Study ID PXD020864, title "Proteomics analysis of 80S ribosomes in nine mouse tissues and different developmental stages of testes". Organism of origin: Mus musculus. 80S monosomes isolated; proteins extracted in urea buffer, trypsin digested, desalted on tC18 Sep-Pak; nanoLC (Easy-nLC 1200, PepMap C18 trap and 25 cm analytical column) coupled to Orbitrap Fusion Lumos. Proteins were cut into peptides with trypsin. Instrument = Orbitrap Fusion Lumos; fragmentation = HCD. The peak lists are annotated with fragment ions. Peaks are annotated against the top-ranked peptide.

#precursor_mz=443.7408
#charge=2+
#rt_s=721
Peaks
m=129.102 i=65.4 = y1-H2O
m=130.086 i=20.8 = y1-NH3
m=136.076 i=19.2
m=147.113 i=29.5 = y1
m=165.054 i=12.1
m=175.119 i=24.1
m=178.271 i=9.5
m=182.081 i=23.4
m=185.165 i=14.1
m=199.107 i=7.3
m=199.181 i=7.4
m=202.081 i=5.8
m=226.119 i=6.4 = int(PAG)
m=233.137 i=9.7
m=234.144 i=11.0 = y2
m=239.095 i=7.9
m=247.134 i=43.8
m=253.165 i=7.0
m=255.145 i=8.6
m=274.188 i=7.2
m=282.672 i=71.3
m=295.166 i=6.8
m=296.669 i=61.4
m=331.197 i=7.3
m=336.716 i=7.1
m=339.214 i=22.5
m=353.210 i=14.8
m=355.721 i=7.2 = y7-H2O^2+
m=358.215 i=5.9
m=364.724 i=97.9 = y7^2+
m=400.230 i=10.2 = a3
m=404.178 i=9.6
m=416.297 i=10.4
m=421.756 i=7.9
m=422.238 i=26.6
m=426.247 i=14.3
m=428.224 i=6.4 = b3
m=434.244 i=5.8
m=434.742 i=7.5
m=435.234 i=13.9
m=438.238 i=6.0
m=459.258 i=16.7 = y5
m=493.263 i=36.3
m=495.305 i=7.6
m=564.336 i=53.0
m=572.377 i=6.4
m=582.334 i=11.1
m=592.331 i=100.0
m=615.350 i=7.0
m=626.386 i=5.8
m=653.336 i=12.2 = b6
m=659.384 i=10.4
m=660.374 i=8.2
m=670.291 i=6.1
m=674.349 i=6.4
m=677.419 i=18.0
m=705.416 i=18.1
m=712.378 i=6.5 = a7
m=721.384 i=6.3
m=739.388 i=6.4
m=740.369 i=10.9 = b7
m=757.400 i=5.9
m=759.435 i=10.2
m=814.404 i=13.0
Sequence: [Carbamyl]-DLRPAGSK (0.80)